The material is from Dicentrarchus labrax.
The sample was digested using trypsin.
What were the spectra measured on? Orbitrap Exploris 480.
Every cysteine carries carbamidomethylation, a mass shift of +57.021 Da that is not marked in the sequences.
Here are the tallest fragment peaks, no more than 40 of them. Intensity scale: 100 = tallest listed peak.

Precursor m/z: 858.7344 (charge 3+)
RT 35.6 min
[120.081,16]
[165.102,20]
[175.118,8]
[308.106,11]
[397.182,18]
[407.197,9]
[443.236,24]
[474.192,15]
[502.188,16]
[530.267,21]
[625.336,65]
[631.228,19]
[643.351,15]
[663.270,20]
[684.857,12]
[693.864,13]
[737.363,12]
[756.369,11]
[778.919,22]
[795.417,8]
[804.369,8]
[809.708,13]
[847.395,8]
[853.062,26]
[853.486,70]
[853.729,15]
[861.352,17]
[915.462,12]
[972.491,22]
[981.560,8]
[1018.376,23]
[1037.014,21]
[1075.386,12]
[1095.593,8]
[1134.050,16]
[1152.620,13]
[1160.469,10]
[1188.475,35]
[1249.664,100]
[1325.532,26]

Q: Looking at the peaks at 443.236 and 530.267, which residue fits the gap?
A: The residue matching the gap of 87.031 is serine (S), residue mass 87.032.

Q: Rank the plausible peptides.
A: FCGHENSADGIHPGNQPILSPGNR - 99%

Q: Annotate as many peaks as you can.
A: 120.081 is imm(F), 175.118 is y1, 308.106 is b2, 397.182 is int. PGNQ, 443.236 is y4, 474.192 is a4, 502.188 is b4, 530.267 is y5, 625.336 is y12++, 631.228 is b5, 643.351 is y6, 663.270 is b12++, 684.857 is y13-H2O++, 693.864 is y13++, 737.363 is y21+++, 756.369 is y22+++, 778.919 is y15++, 809.708 is y23+++, 853.062 is p-NH3+++, 853.486 is y8, 861.352 is b16++, 915.462 is y18++, 972.491 is y19++, 1018.376 is b9, 1037.014 is y20++, 1075.386 is b10, 1095.593 is y10, 1134.050 is y22++, 1152.620 is y11, 1188.475 is b11, 1249.664 is y12, 1325.532 is b12